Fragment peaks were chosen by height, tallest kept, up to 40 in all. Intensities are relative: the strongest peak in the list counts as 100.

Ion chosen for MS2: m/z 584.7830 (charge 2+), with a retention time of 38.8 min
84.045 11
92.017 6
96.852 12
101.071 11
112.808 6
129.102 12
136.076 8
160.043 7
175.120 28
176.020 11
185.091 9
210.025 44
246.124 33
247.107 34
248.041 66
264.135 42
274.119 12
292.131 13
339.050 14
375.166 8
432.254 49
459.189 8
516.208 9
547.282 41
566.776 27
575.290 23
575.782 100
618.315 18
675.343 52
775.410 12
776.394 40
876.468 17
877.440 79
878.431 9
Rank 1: QYTTGAN[Deamidated]SVAR
Assignment confidence: high, 99%
PTMs: deamidation on N7 | Theoretical neutral mass: 1167.5520 Da | Matched intensity: 59% | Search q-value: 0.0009 | Source protein: Isoleucine--tRNA ligase (ileS, Q9HVM4) | Taxon: Pseudomonas aeruginosa | Measured neutral mass: 1167.551 Da
Labelled peaks: 175.120 is y1 +R; 432.254 is y4 +SVA; 547.282 is y5 +N[Deamidated]; 618.315 is y6 +A; 675.343 is y7 +G; 776.394 is y8 +T; 877.440 is y9 +T; 292.131 is b2 +QY; 274.119 is b2-H2O; 375.166 is b3-H2O; 101.071 is a1; 264.135 is a2; 575.782 is precursor-H2O++; 84.045 is immonium Q-NH3; 136.076 is immonium Y

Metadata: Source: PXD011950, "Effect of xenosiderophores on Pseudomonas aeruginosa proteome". The sample under study is from Pseudomonas aeruginosa PAO1. Conditions of this sample: strain: PAO1; material: cell lysate; medium: iron-starvation medium. Enzyme: trypsin. The experiment used Q Exactive as its mass spectrometer.